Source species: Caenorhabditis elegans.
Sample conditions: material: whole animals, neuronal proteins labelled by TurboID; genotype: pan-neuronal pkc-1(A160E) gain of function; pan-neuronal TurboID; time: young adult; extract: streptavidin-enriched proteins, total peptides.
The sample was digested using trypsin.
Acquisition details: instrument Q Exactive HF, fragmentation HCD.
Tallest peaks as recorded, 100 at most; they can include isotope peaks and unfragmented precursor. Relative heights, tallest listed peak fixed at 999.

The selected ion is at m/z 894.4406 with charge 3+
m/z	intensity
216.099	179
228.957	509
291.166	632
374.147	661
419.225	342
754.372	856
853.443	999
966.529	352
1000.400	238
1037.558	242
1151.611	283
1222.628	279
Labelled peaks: internal-SQ (216.099), y3 (291.166), b3 (374.147), y5 (419.225), y8 (754.372), y9 (853.443), y10 (966.529), b9-H2O (1000.400), y11 (1037.558), y12 (1151.611), y13 (1222.628)
Potential peptides:
- MNQIDEDATLSQLANALVTSFGASGK, probability 0.90
Mods: none
Monoisotopic mass: 2680.3014 Da
Error: -0.5 ppm
Bonds covered: 9 of 25
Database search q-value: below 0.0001
Protein match: Coatomer subunit epsilon (cope-1, O62246)
Protein positions: 158-183
Neutral mass: 2680.300 Da